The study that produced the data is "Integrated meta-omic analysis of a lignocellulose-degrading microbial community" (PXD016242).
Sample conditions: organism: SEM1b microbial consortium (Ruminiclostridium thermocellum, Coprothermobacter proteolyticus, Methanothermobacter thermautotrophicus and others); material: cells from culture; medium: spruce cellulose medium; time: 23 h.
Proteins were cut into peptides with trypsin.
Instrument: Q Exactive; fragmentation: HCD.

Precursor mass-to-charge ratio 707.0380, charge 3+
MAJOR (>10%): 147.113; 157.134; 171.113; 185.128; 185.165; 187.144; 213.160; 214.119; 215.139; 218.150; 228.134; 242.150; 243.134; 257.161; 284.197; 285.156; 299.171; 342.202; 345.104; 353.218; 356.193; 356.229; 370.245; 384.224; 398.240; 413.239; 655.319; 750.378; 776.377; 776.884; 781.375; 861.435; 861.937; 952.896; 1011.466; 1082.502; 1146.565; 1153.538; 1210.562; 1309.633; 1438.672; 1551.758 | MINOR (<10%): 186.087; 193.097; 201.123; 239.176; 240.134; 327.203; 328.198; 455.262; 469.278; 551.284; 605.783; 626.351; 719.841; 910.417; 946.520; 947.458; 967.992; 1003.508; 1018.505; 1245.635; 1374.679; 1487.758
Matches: {"LAGGVAVIQ[Deamidated]VGAATETEM[Oxidation]KEK": "99%"}
Mods: deamidation on Q9 and oxidation on M18
Molecular formula: C90H155N23O33S
Theoretical neutral mass: 2118.0878 Da
Share of listed intensity explained: 61%
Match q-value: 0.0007
Protein match: Chaperonin GroEL (groEL, P48212)
Protein positions: 370-390
Protein's organism: Acetivibrio thermocellus
Neutral mass: 2118.092 Da
Residues whose order the peaks leave open: T16-E17, M18-E20
Fragment matches:
mz,ion
147.11,y1 +K
551.28,y4 +M[Oxidation]KE
781.38,y6 +TE
910.42,y7 +E
1011.47,y8 +T
1082.50,y9 +A
1153.54,y10 +A
1210.56,y11 +G
605.78,y11^2
1309.63,y12 +V
655.32,y12^2
1438.67,y13 +Q[Deamidated]
719.84,y13^2
1551.76,y14 +I
776.38,y14^2
861.44,y16^2 +AV
967.99,y19^2 +GGV
1003.51,y20^2 +A
185.13,b2 +LA
242.15,b3 +G
299.17,b4 +G
398.24,b5 +V
469.28,b6 +A
1018.51,y9-64
1146.57,y11-64
1245.64,y12-64
1374.68,y13-64
1487.76,y14-64
157.13,a2
370.25,a5
186.09,internal-AGG
214.12,internal-GGV
228.13,internal-GVA
284.20,internal-AVI
285.16,internal-AGGV
327.20,internal-GVAV
342.20,internal-VIQ[Deamidated]
413.24,internal-AVIQ[Deamidated]
776.88,y14^2 13C
861.94,y16^2 13C